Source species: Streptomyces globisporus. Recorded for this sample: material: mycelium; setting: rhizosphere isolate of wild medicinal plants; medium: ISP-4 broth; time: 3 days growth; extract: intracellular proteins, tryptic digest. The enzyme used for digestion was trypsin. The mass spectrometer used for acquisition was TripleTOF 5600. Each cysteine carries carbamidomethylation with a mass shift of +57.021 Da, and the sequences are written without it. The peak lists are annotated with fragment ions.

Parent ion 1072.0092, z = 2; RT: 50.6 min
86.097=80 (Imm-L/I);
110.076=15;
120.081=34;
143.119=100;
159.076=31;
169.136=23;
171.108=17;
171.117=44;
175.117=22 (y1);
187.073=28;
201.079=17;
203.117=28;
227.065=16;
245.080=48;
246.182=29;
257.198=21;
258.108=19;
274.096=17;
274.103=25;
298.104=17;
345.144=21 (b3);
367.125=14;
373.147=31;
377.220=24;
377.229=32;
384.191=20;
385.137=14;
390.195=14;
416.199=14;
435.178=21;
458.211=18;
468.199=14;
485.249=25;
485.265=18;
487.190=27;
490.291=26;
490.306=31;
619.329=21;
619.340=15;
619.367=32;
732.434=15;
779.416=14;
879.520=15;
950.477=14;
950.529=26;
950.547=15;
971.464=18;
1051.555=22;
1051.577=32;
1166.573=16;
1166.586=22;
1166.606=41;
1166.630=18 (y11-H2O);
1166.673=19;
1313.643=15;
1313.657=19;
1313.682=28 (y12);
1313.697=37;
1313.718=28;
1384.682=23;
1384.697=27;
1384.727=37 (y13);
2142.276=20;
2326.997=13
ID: (carb)-TAEQDGNAEVALSPADWVAR
Est. probability: 30%
Other possibilities: anything else 70%